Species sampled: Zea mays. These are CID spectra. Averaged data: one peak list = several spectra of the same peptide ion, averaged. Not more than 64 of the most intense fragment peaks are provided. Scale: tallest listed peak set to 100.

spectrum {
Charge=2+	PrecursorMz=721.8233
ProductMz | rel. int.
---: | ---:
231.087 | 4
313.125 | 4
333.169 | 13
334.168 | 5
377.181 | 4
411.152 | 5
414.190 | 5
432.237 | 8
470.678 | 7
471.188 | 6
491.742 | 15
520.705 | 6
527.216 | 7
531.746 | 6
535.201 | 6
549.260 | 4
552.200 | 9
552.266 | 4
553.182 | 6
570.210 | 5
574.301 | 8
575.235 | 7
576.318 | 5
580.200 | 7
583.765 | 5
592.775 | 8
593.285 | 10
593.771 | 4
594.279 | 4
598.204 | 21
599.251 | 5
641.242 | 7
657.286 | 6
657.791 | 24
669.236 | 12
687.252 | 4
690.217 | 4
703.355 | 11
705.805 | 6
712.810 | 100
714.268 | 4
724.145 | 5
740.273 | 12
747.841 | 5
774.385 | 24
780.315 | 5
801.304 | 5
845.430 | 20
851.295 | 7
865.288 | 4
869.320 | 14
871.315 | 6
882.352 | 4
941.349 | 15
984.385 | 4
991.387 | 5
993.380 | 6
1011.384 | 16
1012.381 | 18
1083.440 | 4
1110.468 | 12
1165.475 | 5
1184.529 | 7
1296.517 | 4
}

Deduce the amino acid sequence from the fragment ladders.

The precursor sits at m/z 721.8233 with charge 2+, so the neutral mass is 1441.632 Da.

The y ions, taken from the C-terminus, build up from water plus a proton (19.018):
y? 333.169: +314.151 = a gap (could be Q + W, in either order)
y? 432.237: +99.068 = V
y? 574.301: +142.064 = a gap consistent with A + A
y? 703.355: +129.054 = E
y? 774.385: +71.030 = A
y? 845.430: +71.045 = A
y? 1184.529: +339.099 = a gap, not read here
From the last y ion up to MH+: 258.11 = a gap, not read here

We read the b series from the N-terminus, starting from a proton (1.007):
b? 598.204: +597.197 = a gap, not read here
b? 669.236: +71.032 = A
b? 740.273: +71.037 = A
b? 869.320: +129.047 = E
b? 1011.384: +142.064 = a gap consistent with A + A
b? 1110.468: +99.084 = V
b? 1296.517: +186.049 = a gap (could be A + D, or E + G, in either order)
From the last b ion up to MH+ less water: 128.11 = K

Combined: [gap 258.11][gap 339.099]AAE[gap 142.064]V[gap 186.049]K. These steps give only the mass of each gap.

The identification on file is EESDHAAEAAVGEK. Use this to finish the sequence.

- EE: calculated 258.085, observed 258.11
- SDH: calculated 339.118, observed 339.099
- AA: calculated 142.074, observed 142.064
- GE: calculated 186.064, observed 186.049
Its calculated mass is 1441.632 Da, and the precursor gives 1441.632.

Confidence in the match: firm, 99%
What each peak is:
m/z 231.087: a2
m/z 333.169: y3
m/z 334.168: y3 isotope
m/z 411.152: internal SDHA
m/z 432.237: y4
m/z 470.678: b9 2+
m/z 471.188: b9 2+ isotope
m/z 491.742: y10 2+
m/z 549.260: y11 2+
m/z 570.210: a5
m/z 574.301: y6
m/z 575.235: b12-H2O 2+
m/z 580.200: b5-H2O
m/z 583.765: y12-H2O 2+
m/z 592.775: y12 2+
m/z 593.285: y12 2+ isotope
m/z 598.204: b5
m/z 641.242: a6
m/z 657.286: y13 2+
m/z 669.236: b6
m/z 703.355: y7
m/z 712.810: prec-H2O 2+
m/z 740.273: b7
m/z 774.385: y8
m/z 845.430: y9
m/z 851.295: b8-H2O
m/z 869.320: b8
m/z 993.380: b10-H2O
m/z 1011.384: b10
m/z 1012.381: b10 isotope
m/z 1110.468: b11
m/z 1184.529: y12
m/z 1296.517: b13